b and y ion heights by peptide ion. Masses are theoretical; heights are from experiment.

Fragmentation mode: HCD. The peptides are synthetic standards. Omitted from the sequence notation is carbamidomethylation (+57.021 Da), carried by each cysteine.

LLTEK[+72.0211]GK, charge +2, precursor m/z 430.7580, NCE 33
147.113	68	y1
204.134	140	y2
227.175	137	b2
317.674	11	y5^2
328.223	10	b3
404.250	581	y3
533.293	170	y4
634.341	999	y5
747.425	262	y6

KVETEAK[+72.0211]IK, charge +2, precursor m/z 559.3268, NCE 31
147.113	661	y1
228.171	250	b2
260.197	169	y2
357.213	92	b3
381.224	7	y6^2
458.261	36	b4
460.313	127	y3
486.274	8	b8^2
531.350	419	y4
587.304	69	b5
658.341	72	b6
660.393	135	y5
761.440	370	y6
858.457	120	b7
890.483	999	y7
971.541	134	b8
989.551	670	y8

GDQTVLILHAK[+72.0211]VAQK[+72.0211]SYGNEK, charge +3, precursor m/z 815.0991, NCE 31
147.113	382	y1
173.056	396	b2
276.155	393	y2
301.114	328	b3
390.198	122	y3
402.162	546	b4
447.220	606	y4
489.274	35	b9^2
501.230	130	b5
513.249	290	y8^2
548.767	78	y9^2
598.301	97	y10^2
610.283	593	y5
614.314	84	b6
697.315	999	y6
727.398	100	b7
802.407	320	y13^2
858.949	510	y14^2
897.431	373	y7
915.491	77	y15^2
972.033	729	y16^2
977.541	32	b9
1021.568	248	y17^2
1025.490	89	y8
1072.092	352	y18^2
1096.527	410	y9
1136.121	31	y19^2
1195.595	150	y10
1248.695	53	b11
1347.763	16	b12
1395.711	111	y11
1466.749	334	y12
1603.807	44	y13
1716.891	10	y14
1829.976	16	y15

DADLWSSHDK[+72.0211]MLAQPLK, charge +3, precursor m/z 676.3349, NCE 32
147.113	999	y1
187.071	882	b2
260.197	706	y2
302.098	931	b3
335.218	11	y6^2
357.250	894	y3
415.182	50	b4
485.308	43	y4
556.345	152	y5
614.267	36	b10^2
626.840	132	y10^2
669.429	163	y6
670.356	267	y11^2
688.294	97	b6
713.872	260	y12^2
806.911	379	y13^2
863.453	135	y14^2
912.385	6	b8
920.967	318	y15^2
1115.613	117	y9
1227.528	53	b10
1252.672	32	y10
1339.704	70	y11
1426.736	5	y12

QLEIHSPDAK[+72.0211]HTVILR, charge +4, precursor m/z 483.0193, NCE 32
175.119	944	y1
201.147	8	y3^2
242.150	268	b2
288.203	303	y2
311.171	215	b5^2
369.735	257	y6^2
401.287	470	y3
407.903	330	y10^3
482.600	668	y12^3
500.355	401	y4
505.311	348	y8^2
520.295	276	y13^3
562.825	248	y9^2
601.004	69	y15^3
601.403	782	y5
611.351	999	y10^2
654.867	440	y11^2
723.397	263	y12^2
738.462	639	y6
844.460	20	y14^2
938.578	19	y7
991.484	48	b9
1009.615	57	y8
1124.642	65	y9
1221.695	11	y10
1308.727	26	y11

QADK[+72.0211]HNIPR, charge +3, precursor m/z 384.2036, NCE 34
136.589	35	y2^2
175.119	654	y1
272.172	999	y2
315.130	18	b3
318.682	379	y5^2
385.256	290	y3
418.741	121	y6^2
476.254	59	y7^2
499.299	714	y4
636.358	348	y5
836.474	30	y6

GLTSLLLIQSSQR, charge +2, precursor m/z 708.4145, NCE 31
171.113	323	b2
175.119	449	y1
272.160	207	b3
303.178	132	y2
359.193	165	b4
390.210	223	y3
472.277	167	b5
477.242	282	y4
585.361	133	b6
605.300	642	y5
623.362	25	y11^2
698.445	30	b7
718.384	818	y6
811.529	12	b8
831.468	999	y7
944.552	826	y8
1057.636	200	y9
1144.668	320	y10
1245.716	129	y11